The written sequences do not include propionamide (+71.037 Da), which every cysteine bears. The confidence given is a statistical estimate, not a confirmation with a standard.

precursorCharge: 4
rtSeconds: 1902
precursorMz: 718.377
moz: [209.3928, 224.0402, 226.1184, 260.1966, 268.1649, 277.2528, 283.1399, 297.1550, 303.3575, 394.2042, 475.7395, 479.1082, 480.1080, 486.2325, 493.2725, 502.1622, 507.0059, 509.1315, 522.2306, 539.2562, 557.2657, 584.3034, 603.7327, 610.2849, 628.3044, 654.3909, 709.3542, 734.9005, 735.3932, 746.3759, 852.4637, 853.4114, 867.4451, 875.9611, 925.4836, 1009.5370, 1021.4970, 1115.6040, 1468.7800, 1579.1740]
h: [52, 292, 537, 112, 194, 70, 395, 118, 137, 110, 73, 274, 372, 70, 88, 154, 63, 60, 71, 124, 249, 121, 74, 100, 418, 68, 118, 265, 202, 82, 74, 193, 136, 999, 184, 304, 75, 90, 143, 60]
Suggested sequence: ASQQAAAPQPAVPGQPQQGSFVAHKEIK
Match probability: 90%
Modifications: none | Elemental formula: C126H200N38O39 | Share of listed intensity explained: 70% | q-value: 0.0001 | Source protein: Zinc finger CCCH domain-containing protein 18 (Zc3h18, Q0P678) | Species: Mus musculus | Stretches of unproven order: A1-A5, P8-Q9, P10-A11, P13-Q15, P16-Q18, G19-A23, H24-E26, I27-K28
Annotation: y16++ 875.9611, int. PQ 226.1184, b7 628.3044, int. PGQ 283.1399, y19++ 1009.5370, y13++ 734.9005, b6 557.2657, int. PAV 268.1649, b9 853.4114, y17++ 925.4836, y13 1468.7800, y16-NH3++ 867.4451, b6-H2O 539.2562, y16+++ 584.3034, int. APQ 297.1550, y2 260.1966, int. APQP 394.2042, b7-H2O 610.2849, y10 1115.6040, int. PQPAV 493.2725, b11 1021.4970, b5 486.2325, y5 654.3909

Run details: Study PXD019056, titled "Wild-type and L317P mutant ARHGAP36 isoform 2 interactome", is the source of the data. Sample organism: Mus musculus. Sample conditions: strain: NIH-3T3; material: fibroblast cells; treatment: retroviral transduction of ARHGAP36-LAP; time: 24 hours after transduction; medium: DMEM with 10% calf serum; extract: LAP tandem affinity purification (anti-GFP and S-protein beads), on-bead digest. The protease here was trypsin.